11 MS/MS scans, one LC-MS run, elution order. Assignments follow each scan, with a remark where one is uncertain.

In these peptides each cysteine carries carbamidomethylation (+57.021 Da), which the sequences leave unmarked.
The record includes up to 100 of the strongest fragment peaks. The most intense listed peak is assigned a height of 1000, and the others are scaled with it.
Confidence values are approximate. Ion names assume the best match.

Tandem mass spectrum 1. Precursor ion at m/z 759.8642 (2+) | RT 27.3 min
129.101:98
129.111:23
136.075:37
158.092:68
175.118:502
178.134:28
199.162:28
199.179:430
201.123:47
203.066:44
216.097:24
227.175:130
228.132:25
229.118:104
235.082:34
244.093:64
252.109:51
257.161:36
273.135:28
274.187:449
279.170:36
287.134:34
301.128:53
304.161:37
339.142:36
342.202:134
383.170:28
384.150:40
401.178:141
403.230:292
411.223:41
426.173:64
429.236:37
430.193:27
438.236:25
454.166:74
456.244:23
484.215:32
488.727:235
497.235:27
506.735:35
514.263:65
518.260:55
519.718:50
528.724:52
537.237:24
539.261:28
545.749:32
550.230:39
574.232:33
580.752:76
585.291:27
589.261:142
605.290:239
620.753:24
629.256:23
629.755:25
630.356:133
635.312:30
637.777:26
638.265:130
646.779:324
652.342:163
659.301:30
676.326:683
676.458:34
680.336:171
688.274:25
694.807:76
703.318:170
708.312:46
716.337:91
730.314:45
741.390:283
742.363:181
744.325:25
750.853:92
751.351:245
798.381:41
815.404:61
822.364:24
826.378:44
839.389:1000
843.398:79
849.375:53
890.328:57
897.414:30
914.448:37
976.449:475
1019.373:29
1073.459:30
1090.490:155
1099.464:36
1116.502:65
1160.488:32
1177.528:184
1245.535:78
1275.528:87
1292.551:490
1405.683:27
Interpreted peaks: no ion series assigned
Putative peptide: no reliable match
Precursor neutral mass: 1517.714 Da

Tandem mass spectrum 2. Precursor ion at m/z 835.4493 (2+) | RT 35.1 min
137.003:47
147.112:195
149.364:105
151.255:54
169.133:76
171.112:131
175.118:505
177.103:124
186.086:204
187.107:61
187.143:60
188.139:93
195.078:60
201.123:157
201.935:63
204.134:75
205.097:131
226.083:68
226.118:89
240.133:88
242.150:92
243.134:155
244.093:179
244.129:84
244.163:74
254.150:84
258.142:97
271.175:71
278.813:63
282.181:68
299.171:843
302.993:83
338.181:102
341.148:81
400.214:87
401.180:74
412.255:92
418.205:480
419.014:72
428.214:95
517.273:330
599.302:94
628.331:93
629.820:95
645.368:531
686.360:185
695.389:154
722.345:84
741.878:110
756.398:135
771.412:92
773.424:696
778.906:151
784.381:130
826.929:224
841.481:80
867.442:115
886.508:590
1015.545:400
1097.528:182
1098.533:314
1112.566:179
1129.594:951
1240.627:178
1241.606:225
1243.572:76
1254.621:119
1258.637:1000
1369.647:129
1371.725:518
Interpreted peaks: 171.11 is b2, 175.12 is y1, 186.09 is int. GQ, 226.08 is int. EN-H2O, 242.15 is int. QL, 243.13 is int. LE, 244.09 is int. EN, 271.18 is a3, 299.17 is b3, 412.26 is b4, 428.21 is int. GQLE, 517.27 is y4, 629.82 is y10²⁺, 645.37 is y5, 686.36 is y11²⁺, 741.88 is y12-NH3²⁺, 756.40 is y6-NH3, 773.42 is y6, 778.91 is y13²⁺, 784.38 is b7, 826.93 is precursor-NH3²⁺, 886.51 is y7, 1015.55 is y8, 1112.57 is y9-NH3, 1129.59 is y9, 1240.63 is y10-H2O, 1241.61 is y10-NH3, 1258.64 is y10, 1371.73 is y11
Putative peptide: LGQLENEIQKAQE(me)R
Probability correct: 0.85
Calculated monoisotopic mass: 1668.8795 Da
Explained intensity: 67%
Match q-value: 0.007
Precursor neutral mass: 1668.884 Da

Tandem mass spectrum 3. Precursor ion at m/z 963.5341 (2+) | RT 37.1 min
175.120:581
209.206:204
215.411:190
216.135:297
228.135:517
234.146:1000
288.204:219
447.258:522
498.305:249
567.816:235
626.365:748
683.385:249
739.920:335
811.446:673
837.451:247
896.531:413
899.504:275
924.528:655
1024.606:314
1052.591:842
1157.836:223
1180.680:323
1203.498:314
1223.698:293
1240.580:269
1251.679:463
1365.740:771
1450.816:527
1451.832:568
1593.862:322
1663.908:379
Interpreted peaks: 216.14 is y2-H2O, 228.14 is int. NI, 234.15 is y2, 498.31 is b4, 626.37 is b5, 683.39 is b6, 811.45 is b7, 896.53 is a8, 924.53 is b8, 1052.59 is b9, 1223.70 is a11, 1251.68 is b11, 1365.74 is b12
Putative peptide: IRDLQGQLQQANVNISK selected as M+1
Probability correct: 0.99
Calculated monoisotopic mass: 1924.0490 Da
Explained intensity: 54%
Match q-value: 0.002
Precursor neutral mass: 1925.054 Da (M+1 peak)

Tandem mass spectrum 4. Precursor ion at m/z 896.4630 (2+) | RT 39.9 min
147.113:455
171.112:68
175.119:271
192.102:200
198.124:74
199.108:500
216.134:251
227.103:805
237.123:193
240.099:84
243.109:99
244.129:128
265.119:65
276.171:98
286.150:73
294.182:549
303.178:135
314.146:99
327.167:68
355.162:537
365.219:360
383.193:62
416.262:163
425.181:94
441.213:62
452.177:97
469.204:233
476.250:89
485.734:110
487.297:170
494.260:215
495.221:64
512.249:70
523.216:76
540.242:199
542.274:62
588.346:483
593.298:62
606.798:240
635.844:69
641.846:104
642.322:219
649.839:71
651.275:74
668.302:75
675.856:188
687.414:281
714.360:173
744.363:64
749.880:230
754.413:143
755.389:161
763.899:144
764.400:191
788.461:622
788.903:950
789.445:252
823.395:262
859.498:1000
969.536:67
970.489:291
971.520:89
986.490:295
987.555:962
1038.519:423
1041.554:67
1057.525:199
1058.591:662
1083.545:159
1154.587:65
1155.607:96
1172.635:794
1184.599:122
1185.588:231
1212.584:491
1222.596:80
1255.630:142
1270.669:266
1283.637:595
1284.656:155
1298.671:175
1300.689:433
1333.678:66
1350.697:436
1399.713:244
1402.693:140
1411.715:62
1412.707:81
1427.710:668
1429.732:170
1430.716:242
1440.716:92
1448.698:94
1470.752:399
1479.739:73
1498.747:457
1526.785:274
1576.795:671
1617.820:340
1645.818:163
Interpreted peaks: no ion series assigned
Putative peptide: unknown
Precursor neutral mass: 1790.911 Da

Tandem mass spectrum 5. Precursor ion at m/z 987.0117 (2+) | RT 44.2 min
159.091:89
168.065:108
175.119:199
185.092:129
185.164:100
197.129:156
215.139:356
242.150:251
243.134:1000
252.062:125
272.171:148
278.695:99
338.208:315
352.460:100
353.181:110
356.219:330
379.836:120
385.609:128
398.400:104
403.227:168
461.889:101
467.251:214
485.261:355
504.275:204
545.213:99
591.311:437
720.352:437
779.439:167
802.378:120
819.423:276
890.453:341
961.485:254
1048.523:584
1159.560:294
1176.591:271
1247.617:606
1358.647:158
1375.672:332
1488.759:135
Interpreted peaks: no ion series assigned
Putative peptide: not identified
Precursor neutral mass: 1972.009 Da

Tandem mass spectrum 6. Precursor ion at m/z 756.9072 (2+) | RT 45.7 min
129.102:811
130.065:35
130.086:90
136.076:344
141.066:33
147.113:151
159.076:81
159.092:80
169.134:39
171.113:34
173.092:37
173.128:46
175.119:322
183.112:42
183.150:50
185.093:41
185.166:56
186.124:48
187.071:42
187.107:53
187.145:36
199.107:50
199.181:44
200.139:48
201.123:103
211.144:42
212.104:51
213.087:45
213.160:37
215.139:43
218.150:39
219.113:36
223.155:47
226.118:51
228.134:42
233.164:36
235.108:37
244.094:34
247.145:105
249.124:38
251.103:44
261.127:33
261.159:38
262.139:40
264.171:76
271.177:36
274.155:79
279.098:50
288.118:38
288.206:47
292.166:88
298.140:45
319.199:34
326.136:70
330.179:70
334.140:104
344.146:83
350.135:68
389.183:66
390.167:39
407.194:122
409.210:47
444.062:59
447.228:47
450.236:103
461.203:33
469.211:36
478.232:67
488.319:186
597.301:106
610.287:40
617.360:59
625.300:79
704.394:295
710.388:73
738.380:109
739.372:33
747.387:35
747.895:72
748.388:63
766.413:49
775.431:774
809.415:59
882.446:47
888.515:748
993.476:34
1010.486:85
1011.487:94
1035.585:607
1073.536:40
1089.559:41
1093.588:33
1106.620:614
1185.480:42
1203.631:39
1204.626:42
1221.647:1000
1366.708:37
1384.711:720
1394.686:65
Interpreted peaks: no ion series assigned
Putative peptide: none found
Precursor neutral mass: 1511.800 Da

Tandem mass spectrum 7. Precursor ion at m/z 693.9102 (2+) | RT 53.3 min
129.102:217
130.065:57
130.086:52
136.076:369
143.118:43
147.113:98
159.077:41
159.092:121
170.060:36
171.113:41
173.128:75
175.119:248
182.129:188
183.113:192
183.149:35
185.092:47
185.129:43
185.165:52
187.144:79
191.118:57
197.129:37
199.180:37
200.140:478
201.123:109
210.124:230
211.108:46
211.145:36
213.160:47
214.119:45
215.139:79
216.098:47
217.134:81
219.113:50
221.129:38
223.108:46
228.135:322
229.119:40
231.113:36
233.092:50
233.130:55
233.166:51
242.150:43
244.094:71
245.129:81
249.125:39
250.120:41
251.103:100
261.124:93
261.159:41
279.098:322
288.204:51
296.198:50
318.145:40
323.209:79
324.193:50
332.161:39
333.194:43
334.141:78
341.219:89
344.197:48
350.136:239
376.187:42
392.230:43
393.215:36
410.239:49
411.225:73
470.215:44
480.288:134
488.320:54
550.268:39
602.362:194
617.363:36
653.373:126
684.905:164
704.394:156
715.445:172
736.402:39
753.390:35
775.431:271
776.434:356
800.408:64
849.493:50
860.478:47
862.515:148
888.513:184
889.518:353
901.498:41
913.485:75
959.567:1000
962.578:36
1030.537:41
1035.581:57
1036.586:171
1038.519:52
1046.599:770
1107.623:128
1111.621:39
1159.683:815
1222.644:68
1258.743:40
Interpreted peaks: 173.13 is int. IS-CO, 183.11 is int. IS-H2O, 185.09 is int. SP, 185.17 is int. VI-CO, 200.14 is a2, 201.12 is int. IS, 210.12 is b2-H2O, 211.11 is b2-NH3, 213.16 is int. VI, 216.10 is int. SQ, 217.13 is int. PF-CO, 228.14 is b2, 233.17 is int. FI-CO, 245.13 is int. PF, 261.16 is int. FI, 288.20 is y2, 323.21 is b3-H2O, 324.19 is b3-NH3, 332.16 is int. SPF, 341.22 is b3, 410.24 is b4-H2O, 411.23 is b4-NH3, 480.29 is y8²⁺, 602.36 is y5, 684.91 is precursor-H2O²⁺, 715.45 is y6, 862.52 is y7, 959.57 is y8, 1046.60 is y9, 1159.68 is y10, 1258.74 is y11
Putative peptide: QVISPFISQVVR(me)
Probability correct: 0.30
Precursor neutral mass: 1385.806 Da

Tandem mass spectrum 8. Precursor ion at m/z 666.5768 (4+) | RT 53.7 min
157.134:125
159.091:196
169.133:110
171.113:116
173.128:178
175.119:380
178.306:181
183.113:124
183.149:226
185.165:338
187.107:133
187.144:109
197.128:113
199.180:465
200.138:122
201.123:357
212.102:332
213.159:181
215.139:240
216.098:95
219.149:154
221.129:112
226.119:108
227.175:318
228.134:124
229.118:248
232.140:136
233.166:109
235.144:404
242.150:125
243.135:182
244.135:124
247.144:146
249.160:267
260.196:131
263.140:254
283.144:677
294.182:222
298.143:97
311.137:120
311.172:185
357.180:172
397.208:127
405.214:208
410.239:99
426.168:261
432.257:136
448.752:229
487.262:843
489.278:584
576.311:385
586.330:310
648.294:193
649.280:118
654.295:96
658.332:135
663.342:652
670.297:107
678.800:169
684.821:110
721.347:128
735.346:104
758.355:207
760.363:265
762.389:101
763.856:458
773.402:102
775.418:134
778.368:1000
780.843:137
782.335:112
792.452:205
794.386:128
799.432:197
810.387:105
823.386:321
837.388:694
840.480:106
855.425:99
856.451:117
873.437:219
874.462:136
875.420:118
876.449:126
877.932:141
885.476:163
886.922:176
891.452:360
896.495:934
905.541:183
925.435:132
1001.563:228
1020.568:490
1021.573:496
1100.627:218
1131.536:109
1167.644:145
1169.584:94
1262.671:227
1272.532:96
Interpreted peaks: 175.12 is y1, 232.14 is y2, 432.26 is y4, 489.28 is y5, 576.31 is y6, 663.34 is y7, 735.35 is b12²⁺, 760.36 is y8-H2O, 763.86 is b13²⁺, 778.37 is y8, 837.39 is b14²⁺, 873.44 is y9-H2O, 886.92 is b15²⁺, 891.45 is y9
Putative peptide: PCDKECRPIVDVGFVIDSSGSIGR
Probability correct: 0.90
Calculated monoisotopic mass: 2662.2843 Da
Explained intensity: 24%
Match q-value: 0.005
Precursor neutral mass: 2662.278 Da

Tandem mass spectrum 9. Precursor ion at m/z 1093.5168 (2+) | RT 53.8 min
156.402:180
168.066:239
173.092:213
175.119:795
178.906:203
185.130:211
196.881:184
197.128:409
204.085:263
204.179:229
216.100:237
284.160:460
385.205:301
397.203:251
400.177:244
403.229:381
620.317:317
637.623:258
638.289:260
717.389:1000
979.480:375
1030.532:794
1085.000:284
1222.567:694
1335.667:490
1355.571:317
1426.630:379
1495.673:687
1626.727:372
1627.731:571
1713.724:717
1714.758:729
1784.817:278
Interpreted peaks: 173.09 is b2, 175.12 is y1, 403.23 is y3, 717.39 is y6, 979.48 is y8, 1085.00 is precursor-NH3²⁺
Putative peptide: ATLNASM(ox)CVKN(deam)FDSQVVER
Probability correct: 0.45
Also possible: ATLN(deam)ASM(ox)CVKNFDSQVVER [0.35]; ATLNASM(ox)CVKNFDSQVVER selected as M+1 [0.05]
The extra dalton could be deamidation or an isotope peak.
Precursor neutral mass: 2185.019 Da

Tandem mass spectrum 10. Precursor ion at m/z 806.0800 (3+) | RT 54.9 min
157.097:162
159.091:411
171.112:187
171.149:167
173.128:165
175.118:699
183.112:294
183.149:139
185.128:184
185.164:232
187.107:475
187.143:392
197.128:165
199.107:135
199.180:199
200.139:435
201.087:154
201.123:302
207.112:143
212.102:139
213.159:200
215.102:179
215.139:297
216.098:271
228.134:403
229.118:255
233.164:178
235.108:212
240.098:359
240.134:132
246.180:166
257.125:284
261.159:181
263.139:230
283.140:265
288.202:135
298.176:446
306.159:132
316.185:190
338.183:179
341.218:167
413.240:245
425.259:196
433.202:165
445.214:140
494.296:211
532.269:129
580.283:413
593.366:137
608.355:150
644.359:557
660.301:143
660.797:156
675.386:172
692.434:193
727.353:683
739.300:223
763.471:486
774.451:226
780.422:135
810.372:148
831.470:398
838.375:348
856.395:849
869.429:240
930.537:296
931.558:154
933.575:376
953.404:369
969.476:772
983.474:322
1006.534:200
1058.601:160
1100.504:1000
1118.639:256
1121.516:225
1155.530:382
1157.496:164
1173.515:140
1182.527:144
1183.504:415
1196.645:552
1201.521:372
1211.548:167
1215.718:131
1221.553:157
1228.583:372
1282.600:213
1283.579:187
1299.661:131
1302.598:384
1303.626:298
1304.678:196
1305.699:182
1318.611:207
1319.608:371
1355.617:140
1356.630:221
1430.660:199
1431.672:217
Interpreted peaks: 175.12 is y1, 338.18 is y2, 580.28 is y4, 675.39 is b6, 727.35 is y5, 774.45 is b7, 780.42 is b14²⁺, 831.47 is b8, 838.38 is y6-H2O, 856.40 is y6, 930.54 is b9, 969.48 is y7, 1058.60 is b10, 1100.50 is y8, 1211.55 is y9-H2O
Putative peptide: KFANTLVGVQQEMLEFNQYR selected as M+1
Probability correct: 0.98
Calculated monoisotopic mass: 2414.2053 Da
Explained intensity: 24%
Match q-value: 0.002
Precursor neutral mass: 2415.218 Da (M+1 peak)

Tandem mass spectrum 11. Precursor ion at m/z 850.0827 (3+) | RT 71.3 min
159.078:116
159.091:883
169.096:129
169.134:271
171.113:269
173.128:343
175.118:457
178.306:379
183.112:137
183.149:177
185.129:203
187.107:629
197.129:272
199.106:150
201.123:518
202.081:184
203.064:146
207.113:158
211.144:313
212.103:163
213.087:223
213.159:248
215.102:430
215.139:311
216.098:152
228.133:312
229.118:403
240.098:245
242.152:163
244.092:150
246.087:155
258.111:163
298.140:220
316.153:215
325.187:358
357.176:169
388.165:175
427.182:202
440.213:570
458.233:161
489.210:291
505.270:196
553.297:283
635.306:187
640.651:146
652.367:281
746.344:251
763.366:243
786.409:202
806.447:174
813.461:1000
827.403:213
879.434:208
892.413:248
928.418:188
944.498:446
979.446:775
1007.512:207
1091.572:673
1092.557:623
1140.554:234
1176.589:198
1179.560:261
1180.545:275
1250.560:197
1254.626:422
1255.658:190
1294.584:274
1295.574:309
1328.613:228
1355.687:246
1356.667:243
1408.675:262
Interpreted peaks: 159.09 is Imm-W, 202.08 is b2, 388.17 is b3, 489.21 is b4, 635.31 is y5, 746.34 is y6-NH3, 763.37 is y6, 892.41 is y7, 928.42 is b8, 979.45 is y8, 1140.55 is b10, 1179.56 is y10, 1294.58 is y11
Putative peptide: SNWTPVQDLVIDSLSEQMDELK selected as M+1
Probability correct: 0.99
Calculated monoisotopic mass: 2546.2210 Da
Explained intensity: 20%
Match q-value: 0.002
Precursor neutral mass: 2547.226 Da (M+1 peak)

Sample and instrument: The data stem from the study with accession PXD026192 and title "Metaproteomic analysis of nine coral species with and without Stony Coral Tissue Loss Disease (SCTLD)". The sample: organism: Meandrina meandrites; material: coral nubbin (tissue with skeleton). Proteolytic enzyme: trypsin. The instrument in this experiment was Orbitrap Fusion Lumos.